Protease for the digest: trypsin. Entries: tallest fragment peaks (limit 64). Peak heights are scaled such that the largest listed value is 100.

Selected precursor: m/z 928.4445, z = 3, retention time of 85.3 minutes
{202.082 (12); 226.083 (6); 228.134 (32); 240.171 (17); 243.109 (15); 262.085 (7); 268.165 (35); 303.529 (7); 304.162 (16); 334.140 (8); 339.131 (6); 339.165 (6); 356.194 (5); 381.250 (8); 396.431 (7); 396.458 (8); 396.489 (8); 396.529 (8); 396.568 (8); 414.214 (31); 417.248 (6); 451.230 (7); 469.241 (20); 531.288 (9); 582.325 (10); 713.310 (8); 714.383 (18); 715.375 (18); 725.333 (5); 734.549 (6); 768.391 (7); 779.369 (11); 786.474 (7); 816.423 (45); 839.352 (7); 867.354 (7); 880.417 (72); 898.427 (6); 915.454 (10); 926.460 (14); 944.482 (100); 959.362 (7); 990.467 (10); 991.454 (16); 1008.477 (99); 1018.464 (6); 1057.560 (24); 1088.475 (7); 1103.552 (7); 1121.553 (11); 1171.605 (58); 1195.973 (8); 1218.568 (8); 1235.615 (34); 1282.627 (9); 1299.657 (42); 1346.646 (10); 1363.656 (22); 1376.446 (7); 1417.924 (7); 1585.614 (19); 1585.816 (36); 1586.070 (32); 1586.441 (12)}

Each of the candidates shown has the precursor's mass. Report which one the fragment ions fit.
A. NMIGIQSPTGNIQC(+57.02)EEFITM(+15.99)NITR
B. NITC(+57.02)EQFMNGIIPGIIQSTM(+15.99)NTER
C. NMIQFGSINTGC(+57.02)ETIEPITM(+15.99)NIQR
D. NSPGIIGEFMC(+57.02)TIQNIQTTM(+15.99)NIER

Select D (NSPGIIGEFMC(+57.02)TIQNIQTTM(+15.99)NIER). Totals of matched b and y ions: 1 for A, 2 for B, 0 for C and 14 for D.

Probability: 99%
Peak annotations:
  202.082 b2
  268.165 PGI internal
  304.162 y2
  334.140 GEF internal
  339.131 b4-NH3
  356.194 IQN internal
  381.250 PGII internal
  417.248 y3
  451.230 b5-H2O
  469.241 b5
  531.288 y4
  582.325 b6
  715.375 y6-CH4SO
  768.391 b8
  779.369 y6
  816.423 y7-CH4SO
  880.417 y7
  898.427 b9-NH3
  915.454 b9
  944.482 y8-CH4SO
  990.467 y8-H2O
  991.454 y8-NH3
  1008.477 y8
  1057.560 y9-CH4SO
  1103.552 y9-H2O
  1121.553 y9
  1171.605 y10-CH4SO
  1218.568 y10-NH3
  1235.615 y10
  1282.627 y22-H2O++
  1299.657 y11-CH4SO
  1346.646 y11-NH3
  1363.656 y11